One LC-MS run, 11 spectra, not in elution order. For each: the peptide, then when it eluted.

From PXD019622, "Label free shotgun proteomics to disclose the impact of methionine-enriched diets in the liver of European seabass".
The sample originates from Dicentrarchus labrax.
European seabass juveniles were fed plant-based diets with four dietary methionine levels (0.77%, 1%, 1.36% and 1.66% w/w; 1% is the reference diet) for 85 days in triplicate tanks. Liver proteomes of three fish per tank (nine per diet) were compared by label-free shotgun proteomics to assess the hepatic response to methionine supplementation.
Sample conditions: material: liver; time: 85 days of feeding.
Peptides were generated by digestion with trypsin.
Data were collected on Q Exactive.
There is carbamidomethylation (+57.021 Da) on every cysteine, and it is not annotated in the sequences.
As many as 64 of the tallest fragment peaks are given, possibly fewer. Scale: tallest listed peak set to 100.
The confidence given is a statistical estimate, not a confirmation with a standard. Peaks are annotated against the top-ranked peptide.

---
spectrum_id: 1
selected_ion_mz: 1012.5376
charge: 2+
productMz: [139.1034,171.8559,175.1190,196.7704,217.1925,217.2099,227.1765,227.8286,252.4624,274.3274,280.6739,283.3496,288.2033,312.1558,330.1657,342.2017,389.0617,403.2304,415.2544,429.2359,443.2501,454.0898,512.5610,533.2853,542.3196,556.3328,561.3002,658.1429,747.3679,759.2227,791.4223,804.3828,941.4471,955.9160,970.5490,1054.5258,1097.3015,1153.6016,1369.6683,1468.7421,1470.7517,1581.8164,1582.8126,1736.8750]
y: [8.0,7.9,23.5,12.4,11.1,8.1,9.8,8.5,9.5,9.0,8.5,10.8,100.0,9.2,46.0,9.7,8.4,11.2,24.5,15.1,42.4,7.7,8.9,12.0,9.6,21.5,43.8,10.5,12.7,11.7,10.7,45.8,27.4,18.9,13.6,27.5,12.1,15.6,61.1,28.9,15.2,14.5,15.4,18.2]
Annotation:
y(1) +R 175.1190
y(2) +I 288.2033
y(3) +D 403.2304
y(5) +GT 561.3002
y(7) +AD 747.3679
y(8) +G 804.3828
y(9) +H 941.4471
y(10) +L 1054.5258
y(11) +V 1153.6016
y(13) +SE 1369.6683
y(14) +V 1468.7421
y(15) +I 1581.8164
y(15) 2+ 791.4223
b(3) +LTD 330.1657
b(4) +I 443.2501
b(5) +I 556.3328
b(9) 970.5490
b(17) 1736.8750
b(3)-H2O 312.1558
a(4) 415.2544
int. II 227.1765
int. DII 342.2017
int. IVSE 429.2359
y(15) isotope 1582.8126
Putative IDs: {"LTDIIVSEVLHGADGTDIR": "99%"}
tR = 115.9 min

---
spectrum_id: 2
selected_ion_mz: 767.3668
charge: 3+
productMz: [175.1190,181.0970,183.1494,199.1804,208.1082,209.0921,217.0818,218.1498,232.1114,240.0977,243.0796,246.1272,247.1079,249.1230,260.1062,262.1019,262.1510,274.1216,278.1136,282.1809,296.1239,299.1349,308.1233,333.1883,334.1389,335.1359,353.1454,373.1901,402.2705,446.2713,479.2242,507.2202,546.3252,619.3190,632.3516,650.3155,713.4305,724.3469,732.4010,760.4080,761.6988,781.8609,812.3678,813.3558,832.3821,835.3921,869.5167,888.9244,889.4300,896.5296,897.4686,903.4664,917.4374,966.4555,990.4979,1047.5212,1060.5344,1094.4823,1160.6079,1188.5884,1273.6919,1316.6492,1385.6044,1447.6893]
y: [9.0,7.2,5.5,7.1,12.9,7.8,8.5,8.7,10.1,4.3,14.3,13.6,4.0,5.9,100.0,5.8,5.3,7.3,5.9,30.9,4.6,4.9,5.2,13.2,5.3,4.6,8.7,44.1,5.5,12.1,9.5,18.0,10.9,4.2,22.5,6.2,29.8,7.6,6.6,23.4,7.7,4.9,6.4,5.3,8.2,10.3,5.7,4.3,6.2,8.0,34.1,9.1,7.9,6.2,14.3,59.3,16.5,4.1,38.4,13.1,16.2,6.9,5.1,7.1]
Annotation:
y(1) +R 175.1190
y(2) +S 262.1510
y(3) +A 333.1883
y(4) +L 446.2713
y(5) +W 632.3516
y(6) +Q 760.4080
y(7) +H 897.4686
y(8) +Y 1060.5344
y(9) +Q 1188.5884
y(10) +Q 1316.6492
y(11) +M 1447.6893
y(11) 2+ 724.3469
y(12) 2+ +D 781.8609
y(13) 2+ +T 832.3821
y(14) 2+ +L 888.9244
y(15) 2+ +G 917.4374
y(10)-NH3 2+ 650.3155
b(2)-H2O 208.1082
b(2)-NH3 209.0921
b(3)-NH3 296.1239
b(4)-NH3 353.1454
b(6)-NH3 507.2202
b(7)-H2O 619.3190
b(9)-H2O 835.3921
b(11)-H2O 1094.4823
b(13)-H2O 1385.6044
int. SGPG 299.1349
y(14) 2+ isotope 889.4300
Putative IDs: {"QPSGPGLTDMQQYHQWLASR": "99%"}
Likely interfering peptide: ICVIGSGNWGSAIAK/2 at m/z 766.90, with y(2) 218.1498, b(2) 274.1216, b(3) 373.1901, y(4) 402.2705, y(6) 546.3252, y(7) 732.4010, y(9) 903.4664, y(10) 990.4979, y(11) 1047.5212, y(12) 1160.6079
tR = 92.1 min

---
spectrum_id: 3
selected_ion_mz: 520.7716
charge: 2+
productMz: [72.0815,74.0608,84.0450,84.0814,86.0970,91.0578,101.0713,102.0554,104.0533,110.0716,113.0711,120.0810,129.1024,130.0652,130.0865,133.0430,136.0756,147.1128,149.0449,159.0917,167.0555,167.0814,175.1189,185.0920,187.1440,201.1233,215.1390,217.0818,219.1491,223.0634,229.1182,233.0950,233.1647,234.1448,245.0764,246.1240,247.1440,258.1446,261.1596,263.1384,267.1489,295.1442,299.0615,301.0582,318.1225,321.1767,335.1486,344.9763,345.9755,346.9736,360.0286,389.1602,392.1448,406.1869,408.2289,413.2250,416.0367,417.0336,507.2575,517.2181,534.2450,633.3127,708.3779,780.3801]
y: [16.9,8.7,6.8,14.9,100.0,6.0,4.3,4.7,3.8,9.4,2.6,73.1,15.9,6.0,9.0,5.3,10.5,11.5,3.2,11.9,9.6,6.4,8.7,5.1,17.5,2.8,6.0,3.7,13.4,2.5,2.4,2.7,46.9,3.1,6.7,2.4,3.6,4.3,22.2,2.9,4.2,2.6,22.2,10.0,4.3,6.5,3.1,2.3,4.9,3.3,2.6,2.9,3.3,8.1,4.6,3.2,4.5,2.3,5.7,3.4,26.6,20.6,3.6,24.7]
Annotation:
y(1) +R 175.1189
y(2) +C 335.1486
y(3) +A 406.1869
y(4) +Q 534.2450
y(5) +V 633.3127
y(6) +F 780.3801
b(2) +LF 261.1596
b(3) +F 408.2289
y(2)-NH3 318.1225
y(3)-NH3 389.1602
y(4)-NH3 517.2181
a(2) 233.1647
int. FV-CO 219.1491
int. FV 247.1440
int. FF-CO 267.1489
int. FF 295.1442
imm V 72.0815
imm Q-NH3 84.0450
imm L/I 86.0970
imm Q 101.0713
imm F 120.0810
imm C(cam) 133.0430
Putative IDs: {"LFFVQACR": "99%"}
tR = 77.0 min

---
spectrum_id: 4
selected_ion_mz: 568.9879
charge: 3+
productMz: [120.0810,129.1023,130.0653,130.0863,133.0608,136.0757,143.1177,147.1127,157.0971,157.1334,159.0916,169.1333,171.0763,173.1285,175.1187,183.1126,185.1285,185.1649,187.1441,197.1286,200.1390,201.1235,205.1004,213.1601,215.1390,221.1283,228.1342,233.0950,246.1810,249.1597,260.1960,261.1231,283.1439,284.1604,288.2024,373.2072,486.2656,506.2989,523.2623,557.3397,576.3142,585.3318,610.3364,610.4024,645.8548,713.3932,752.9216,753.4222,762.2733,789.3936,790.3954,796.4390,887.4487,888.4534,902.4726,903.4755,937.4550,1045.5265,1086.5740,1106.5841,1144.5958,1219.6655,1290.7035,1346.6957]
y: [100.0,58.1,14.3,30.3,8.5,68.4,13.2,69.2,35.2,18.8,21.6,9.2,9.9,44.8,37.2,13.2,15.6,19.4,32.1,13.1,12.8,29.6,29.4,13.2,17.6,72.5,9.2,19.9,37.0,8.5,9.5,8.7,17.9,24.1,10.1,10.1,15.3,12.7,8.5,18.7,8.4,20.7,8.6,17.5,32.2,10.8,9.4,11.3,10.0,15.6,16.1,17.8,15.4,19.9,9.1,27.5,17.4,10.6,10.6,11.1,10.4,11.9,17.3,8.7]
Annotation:
y(1) +K 147.1127
y(2) +V 246.1810
y(4) +PY 506.2989
y(9) 1106.5841
y(10) +I 1219.6655
y(10) 2+ 610.3364
y(11) +A 1290.7035
y(11) 2+ 645.8548
y(13) 2+ +TI 752.9216
y(14) 2+ +S 796.4390
b(2) +IS 201.1235
y(1)-H2O 129.1023
y(1)-NH3 130.0863
b(2)-H2O 183.1126
b(3)-H2O 284.1604
a(2) 173.1285
int. STIA 373.2072
imm Y 136.0757
y(13) 2+ isotope 753.4222
Putative IDs: {"ISTIAILDRESPYVK": "99%"}
tR = 82.2 min

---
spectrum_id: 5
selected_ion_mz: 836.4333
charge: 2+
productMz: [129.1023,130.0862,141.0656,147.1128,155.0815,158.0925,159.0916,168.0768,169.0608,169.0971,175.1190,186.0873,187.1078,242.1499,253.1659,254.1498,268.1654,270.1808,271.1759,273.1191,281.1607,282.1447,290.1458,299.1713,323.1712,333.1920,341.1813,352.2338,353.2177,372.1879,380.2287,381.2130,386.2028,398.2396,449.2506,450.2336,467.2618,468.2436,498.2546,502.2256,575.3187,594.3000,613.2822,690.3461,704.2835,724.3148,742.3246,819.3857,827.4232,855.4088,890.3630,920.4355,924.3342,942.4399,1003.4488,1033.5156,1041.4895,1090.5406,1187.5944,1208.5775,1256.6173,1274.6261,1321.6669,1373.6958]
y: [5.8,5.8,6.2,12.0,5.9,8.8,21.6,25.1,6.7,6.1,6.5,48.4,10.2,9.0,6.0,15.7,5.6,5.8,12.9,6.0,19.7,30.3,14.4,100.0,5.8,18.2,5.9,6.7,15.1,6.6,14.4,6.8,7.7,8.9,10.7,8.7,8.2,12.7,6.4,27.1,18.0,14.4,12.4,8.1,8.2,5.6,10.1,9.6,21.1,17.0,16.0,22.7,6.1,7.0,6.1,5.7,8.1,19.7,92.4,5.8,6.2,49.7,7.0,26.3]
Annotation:
y(1) +K 147.1128
y(2) +W 333.1920
y(4) +EL 575.3187
y(5) +D 690.3461
y(6) +E 819.3857
y(7) +T 920.4355
y(8) +L 1033.5156
y(9) +G 1090.5406
y(10) +P 1187.5944
y(10) 2+ 594.3000
y(11) +S 1274.6261
y(12) +V 1373.6958
b(2) +QG 186.0873
b(3) +I 299.1713
b(4) +V 398.2396
y(1)-H2O 129.1023
y(1)-NH3 130.0862
y(11)-H2O 1256.6173
b(2)-H2O 168.0768
b(2)-NH3 169.0608
b(3)-H2O 281.1607
b(3)-NH3 282.1447
b(4)-H2O 380.2287
b(4)-NH3 381.2130
b(5)-H2O 467.2618
b(5)-NH3 468.2436
b(12)-H2O 1208.5775
b(13)-H2O 1321.6669
a(2) 158.0925
a(3) 271.1759
prec-H2O 2+ 827.4232
int. PG 155.0815
int. VS-H2O 169.0971
int. VS 187.1078
int. PGL 268.1654
int. GIV 270.1808
int. VSPG 341.1813
int. PGLTE 498.2546
int. PGLTED 613.2822
imm W 159.0916
Putative IDs: {"QGIVSPGLTEDELWK": "99%"}
Likely interfering peptide: LQEVPHEGPMCDLLWSDPDDR/3 at m/z 837.04, with y(1) 175.1190, b(2) 242.1499, y(2) 290.1458, y(4) 502.2256, y(6) 704.2835, y(7) 890.3630, y(8) 1003.4488
tR = 106.5 min

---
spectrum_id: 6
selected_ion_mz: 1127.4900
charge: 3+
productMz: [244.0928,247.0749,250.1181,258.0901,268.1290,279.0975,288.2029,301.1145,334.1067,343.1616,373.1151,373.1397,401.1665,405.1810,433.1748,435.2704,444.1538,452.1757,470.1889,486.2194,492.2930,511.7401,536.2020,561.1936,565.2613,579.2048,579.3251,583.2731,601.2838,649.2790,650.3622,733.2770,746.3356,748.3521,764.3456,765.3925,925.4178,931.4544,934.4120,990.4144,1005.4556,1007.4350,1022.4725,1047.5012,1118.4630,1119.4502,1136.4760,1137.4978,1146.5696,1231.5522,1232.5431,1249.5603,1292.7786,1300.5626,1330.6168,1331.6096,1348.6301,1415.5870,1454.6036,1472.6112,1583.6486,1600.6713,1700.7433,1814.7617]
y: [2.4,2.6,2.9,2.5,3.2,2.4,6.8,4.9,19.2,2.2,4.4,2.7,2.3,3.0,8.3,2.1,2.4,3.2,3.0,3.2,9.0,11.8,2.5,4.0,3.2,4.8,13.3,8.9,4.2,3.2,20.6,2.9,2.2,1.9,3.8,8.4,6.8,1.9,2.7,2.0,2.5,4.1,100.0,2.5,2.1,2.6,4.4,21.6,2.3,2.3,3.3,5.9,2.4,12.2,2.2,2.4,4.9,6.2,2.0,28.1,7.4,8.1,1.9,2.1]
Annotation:
y(2) +IR 288.2029
y(3) +F 435.2704
y(4) +G 492.2930
y(5) +S 579.3251
y(6) +A 650.3622
y(7) +D 765.3925
y(8) +C 925.4178
y(9) +P 1022.4725
y(9) 2+ 511.7401
y(10) +D 1137.4978
y(11) +Y 1300.5626
y(12) +D 1415.5870
y(13) +G 1472.6112
y(14) +Q 1600.6713
y(16) +DV 1814.7617
b(4) 401.1665
b(6) +SL 601.2838
b(7) +Y 764.3456
b(9) +NE 1007.4350
b(10) +E 1136.4760
b(11) +L 1249.5603
b(12) +V 1348.6301
y(13)-H2O 1454.6036
y(14)-NH3 1583.6486
b(5)-H2O 470.1889
b(6)-H2O 583.2731
b(7)-H2O 746.3356
b(9)-NH3 990.4144
b(10)-H2O 1118.4630
b(10)-NH3 1119.4502
b(11)-H2O 1231.5522
b(11)-NH3 1232.5431
b(12)-H2O 1330.6168
b(12)-NH3 1331.6096
int. NE 244.0928
int. MD 247.0749
int. PC 258.0901
int. DY 279.0975
int. QGD 301.1145
int. SMD 334.1067
int. DVQ 343.1616
int. DPC 373.1151
int. VSMD 433.1748
int. PCDA 444.1538
int. NEEL 486.2194
int. YNEE 536.2020
Putative IDs: {"DSPTSLYNEELVSMDVQGDYDPCDASGFIR": "99%"}
tR = 143.5 min

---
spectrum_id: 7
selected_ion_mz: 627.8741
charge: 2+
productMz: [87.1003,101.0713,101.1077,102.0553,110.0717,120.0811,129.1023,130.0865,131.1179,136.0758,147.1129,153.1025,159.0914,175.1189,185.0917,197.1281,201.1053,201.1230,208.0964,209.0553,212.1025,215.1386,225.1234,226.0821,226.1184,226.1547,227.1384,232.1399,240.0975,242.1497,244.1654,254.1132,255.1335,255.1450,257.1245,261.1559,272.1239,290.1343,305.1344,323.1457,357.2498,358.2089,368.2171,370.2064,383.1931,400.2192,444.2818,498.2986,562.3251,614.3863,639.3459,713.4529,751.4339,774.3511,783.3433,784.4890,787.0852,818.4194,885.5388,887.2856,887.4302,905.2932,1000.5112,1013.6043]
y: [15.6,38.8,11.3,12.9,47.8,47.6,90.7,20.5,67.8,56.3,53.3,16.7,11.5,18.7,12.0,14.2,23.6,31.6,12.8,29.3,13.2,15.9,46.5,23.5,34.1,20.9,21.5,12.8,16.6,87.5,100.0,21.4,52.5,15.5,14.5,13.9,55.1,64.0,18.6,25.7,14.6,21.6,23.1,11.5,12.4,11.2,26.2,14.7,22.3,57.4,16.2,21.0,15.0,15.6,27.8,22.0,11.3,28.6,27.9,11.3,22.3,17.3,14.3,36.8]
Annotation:
y(1) +K 147.1129
y(2) +P 244.1654
y(3) +L 357.2498
y(4) +S 444.2818
y(6) +AV 614.3863
y(7) +V 713.4529
y(8) +A 784.4890
y(9) +T 885.5388
y(10) +Q 1013.6043
b(2) +LQ 242.1497
b(3) +Q 370.2064
y(1)-H2O 129.1023
y(1)-NH3 130.0865
y(2)-H2O 226.1547
y(2)-NH3 227.1384
y(10)-H2O 2+ 498.2986
y(11)-H2O 2+ 562.3251
b(2)-NH3 225.1234
int. QTAV 400.2192
imm Q 101.0713
imm K 101.1077
Putative IDs: {"LQQTAVAVSLPK": "99%"}
tR = 61.5 min

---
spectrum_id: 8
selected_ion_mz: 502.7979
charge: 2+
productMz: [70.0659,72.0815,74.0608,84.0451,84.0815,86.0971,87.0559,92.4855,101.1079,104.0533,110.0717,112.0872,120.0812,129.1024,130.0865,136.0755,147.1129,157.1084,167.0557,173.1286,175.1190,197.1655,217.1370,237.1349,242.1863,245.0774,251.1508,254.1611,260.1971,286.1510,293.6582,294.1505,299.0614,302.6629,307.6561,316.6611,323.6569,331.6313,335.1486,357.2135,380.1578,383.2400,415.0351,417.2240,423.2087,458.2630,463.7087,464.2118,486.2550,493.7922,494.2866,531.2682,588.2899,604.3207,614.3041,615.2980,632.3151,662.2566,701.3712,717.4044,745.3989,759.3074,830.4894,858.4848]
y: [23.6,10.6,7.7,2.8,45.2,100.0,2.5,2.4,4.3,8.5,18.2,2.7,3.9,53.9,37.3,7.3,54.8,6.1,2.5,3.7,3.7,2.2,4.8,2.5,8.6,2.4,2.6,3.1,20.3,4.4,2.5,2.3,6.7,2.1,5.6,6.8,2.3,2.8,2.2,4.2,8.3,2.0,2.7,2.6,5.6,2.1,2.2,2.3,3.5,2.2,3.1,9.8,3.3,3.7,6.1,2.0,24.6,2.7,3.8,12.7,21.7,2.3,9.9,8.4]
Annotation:
y(1) +K 147.1129
y(2) +L 260.1971
b(2) +RP 254.1611
b(3) +Y 417.2240
b(4) +N 531.2682
b(5) +T 632.3151
b(5) 2+ 316.6611
b(6) +L 745.3989
b(7) +L 858.4848
y(1)-H2O 129.1024
y(1)-NH3 130.0865
y(2)-H2O 242.1863
b(2)-NH3 237.1349
b(5)-H2O 614.3041
b(5)-H2O 2+ 307.6561
a(5) 604.3207
a(6) 717.4044
a(7) 830.4894
prec-H2O 2+ 493.7922
prec-NH3 2+ 494.2866
imm P 70.0659
imm T 74.0608
imm K-NH3 84.0815
imm L/I 86.0971
imm N 87.0559
imm K 101.1079
imm R-NH3 112.0872
imm Y 136.0755
Putative IDs: {"RPYNTLLK": "99%"}
tR = 26.2 min

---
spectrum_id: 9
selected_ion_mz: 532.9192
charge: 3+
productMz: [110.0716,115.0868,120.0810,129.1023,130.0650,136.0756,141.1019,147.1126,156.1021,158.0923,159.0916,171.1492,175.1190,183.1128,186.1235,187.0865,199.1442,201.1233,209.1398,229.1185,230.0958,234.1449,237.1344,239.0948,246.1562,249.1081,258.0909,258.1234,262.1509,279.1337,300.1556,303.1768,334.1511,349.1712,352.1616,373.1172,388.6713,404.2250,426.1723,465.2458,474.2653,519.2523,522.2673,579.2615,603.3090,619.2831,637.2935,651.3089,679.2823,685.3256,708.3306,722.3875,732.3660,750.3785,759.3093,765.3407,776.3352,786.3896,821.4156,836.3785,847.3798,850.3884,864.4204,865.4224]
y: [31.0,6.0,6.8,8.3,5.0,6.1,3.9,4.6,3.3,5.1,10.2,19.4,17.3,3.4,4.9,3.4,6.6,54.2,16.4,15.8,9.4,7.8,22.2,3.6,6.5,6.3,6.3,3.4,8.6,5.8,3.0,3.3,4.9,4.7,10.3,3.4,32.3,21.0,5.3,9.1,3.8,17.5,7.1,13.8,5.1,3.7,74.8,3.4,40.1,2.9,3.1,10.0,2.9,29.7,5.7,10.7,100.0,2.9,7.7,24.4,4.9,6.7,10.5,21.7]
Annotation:
y(1) +R 175.1190
y(2) +Q 303.1768
y(3) +T 404.2250
y(4) +D 519.2523
y(5) +C 679.2823
y(6) +P 776.3352
y(6) 2+ 388.6713
y(7) +A 847.3798
b(2) +HV 237.1344
b(3) +D 352.1616
b(4) +I 465.2458
b(5) +G 522.2673
b(6) +D 637.2935
b(7) +L 750.3785
b(8) +A 821.4156
y(1)-NH3 158.0923
y(6)-NH3 759.3093
b(3)-H2O 334.1511
b(6)-H2O 619.2831
b(7)-H2O 732.3660
a(2) 209.1398
a(7) 722.3875
int. DI-CO 201.1233
int. DI 229.1185
int. PC-CO 230.0958
int. PC 258.0909
int. DLA 300.1556
int. PCD 373.1172
imm H 110.0716
Putative IDs: {"HVDIGDLAPCDTQR": "99%"}
tR = 53.3 min

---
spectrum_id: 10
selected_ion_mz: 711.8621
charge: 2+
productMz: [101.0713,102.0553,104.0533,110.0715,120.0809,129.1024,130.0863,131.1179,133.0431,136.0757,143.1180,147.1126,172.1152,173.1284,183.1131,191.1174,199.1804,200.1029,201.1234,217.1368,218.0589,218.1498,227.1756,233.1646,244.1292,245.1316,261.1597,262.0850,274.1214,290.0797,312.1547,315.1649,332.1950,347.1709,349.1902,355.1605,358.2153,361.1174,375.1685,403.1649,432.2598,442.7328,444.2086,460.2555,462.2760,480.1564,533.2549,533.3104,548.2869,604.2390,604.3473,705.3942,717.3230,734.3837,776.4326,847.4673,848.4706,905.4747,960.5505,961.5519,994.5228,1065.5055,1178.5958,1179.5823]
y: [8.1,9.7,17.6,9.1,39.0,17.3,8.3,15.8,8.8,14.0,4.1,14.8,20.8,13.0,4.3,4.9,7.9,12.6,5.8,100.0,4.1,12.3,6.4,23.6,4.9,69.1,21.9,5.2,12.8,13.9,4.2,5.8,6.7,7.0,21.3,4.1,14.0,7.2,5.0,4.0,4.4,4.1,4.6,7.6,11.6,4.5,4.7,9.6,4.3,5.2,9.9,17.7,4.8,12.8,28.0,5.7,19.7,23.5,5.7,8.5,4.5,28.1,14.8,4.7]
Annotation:
y(1) +K 147.1126
y(2) +A 218.1498
y(3) +M 349.1902
y(4) +I 462.2760
y(5) +A 533.3104
y(6) +A 604.3473
y(7) +T 705.3942
y(8) +A 776.4326
y(9) +E 905.4747
y(10) +C 1065.5055
y(10) 2+ 533.2549
y(11) +L 1178.5958
b(2) +ML 245.1316
b(3) +L 358.2153
y(1)-H2O 129.1024
y(1)-NH3 130.0863
y(2)-NH3 201.1234
a(2) 217.1368
int. LL-CO 199.1804
int. LL 227.1756
int. ATA 244.1292
int. CE-CO 262.0850
int. LC 274.1214
int. CE 290.0797
int. ATAA 315.1649
int. CEA 361.1174
int. LCE 403.1649
imm E 102.0553
imm M 104.0533
imm C(cam) 133.0431
Putative IDs: {"MLLCEATAAIMAK": "99%"}
Likely interfering peptide: IFAQIISVCVAAK/2 at m/z 710.40, with b(2) 261.1597, b(3) 332.1950, b(4) 460.2555, y(5) 548.2869, y(7) 734.3837, y(8) 847.4673, y(9) 960.5505
tR = 108.5 min

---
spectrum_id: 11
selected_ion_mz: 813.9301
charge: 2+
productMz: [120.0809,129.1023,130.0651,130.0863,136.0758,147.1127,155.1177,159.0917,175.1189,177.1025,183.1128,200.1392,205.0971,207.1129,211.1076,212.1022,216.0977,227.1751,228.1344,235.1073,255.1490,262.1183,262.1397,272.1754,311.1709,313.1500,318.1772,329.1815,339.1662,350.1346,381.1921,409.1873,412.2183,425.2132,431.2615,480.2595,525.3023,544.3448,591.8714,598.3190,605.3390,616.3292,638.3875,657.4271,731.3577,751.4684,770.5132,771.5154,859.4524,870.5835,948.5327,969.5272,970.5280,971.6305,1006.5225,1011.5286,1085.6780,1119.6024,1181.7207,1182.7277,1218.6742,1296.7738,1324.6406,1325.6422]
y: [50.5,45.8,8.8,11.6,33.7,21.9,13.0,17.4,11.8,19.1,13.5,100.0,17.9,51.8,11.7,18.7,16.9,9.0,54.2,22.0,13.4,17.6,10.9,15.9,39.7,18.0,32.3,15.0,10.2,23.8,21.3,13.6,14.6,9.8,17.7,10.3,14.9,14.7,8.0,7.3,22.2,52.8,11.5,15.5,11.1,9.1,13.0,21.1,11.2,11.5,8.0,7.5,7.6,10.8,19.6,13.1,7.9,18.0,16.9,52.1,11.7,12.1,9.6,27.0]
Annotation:
y(1) +K 147.1127
y(2) +D 262.1397
y(6) 616.3292
y(7) +D 731.3577
y(8) +K 859.4524
y(9) +F 1006.5225
y(10) +L 1119.6024
y(11) +V 1218.6742
b(2) +GF 205.0971
b(3) +G 262.1183
b(4) +F 409.1873
b(9) 1011.5286
y(1)-H2O 129.1023
y(1)-NH3 130.0863
y(6)-H2O 598.3190
a(2) 177.1025
a(4) 381.1921
int. KDPA 412.2183
imm F 120.0809
Putative IDs: {"GFGFVLFKDPASVDK": "99%"}
Likely interfering peptide: NLTNPNTVIILIGNK/2 at m/z 812.47, with b(2) 228.1344, y(3) 318.1772, b(3) 329.1815, y(4) 431.2615, y(5) 544.3448, y(6) 657.4271, y(7) 770.5132, y(11) 1181.7207
tR = 108.3 min